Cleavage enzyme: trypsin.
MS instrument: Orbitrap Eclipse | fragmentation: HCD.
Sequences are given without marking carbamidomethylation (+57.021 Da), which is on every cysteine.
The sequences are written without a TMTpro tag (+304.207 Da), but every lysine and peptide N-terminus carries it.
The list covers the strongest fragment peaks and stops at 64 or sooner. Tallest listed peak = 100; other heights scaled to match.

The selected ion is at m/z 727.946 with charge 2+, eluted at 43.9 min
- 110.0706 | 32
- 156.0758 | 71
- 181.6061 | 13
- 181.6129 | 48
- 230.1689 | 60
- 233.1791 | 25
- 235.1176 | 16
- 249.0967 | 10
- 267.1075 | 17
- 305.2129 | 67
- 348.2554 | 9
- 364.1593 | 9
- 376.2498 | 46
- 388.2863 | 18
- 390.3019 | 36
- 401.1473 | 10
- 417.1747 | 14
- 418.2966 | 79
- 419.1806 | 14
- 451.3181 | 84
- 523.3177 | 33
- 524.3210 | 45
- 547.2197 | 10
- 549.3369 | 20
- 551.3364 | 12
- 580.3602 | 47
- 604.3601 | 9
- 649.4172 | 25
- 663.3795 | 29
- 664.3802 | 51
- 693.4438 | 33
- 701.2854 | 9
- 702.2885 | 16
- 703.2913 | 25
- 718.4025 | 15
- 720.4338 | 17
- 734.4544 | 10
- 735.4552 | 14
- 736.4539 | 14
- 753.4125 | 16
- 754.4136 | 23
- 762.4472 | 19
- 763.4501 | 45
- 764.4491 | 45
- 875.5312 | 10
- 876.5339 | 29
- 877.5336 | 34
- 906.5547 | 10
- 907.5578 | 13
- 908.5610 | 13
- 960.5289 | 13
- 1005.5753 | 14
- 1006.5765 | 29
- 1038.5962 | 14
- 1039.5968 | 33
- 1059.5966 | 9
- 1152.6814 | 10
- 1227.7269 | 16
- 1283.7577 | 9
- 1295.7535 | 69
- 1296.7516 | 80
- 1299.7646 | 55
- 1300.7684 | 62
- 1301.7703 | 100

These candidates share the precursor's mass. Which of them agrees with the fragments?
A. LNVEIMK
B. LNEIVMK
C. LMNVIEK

Which one? C, LMNVIEK.

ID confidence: 99%
Fragment assignments:
  451.32 y1
  418.30 b1
  305.21 intact tag
  580.36 y2
  390.30 a1
  693.44 y3
  663.38 b3
  549.34 b2
  762.45 b4
  906.55 y5
  875.53 b5
  734.45 a4
Further peaks fit a co-eluting peptide: DLANLEVPHELPTK, 3+, precursor 728.75. Ions: b3 604.36, y3 649.42, b4 718.40, b6 960.53, b7 1059.60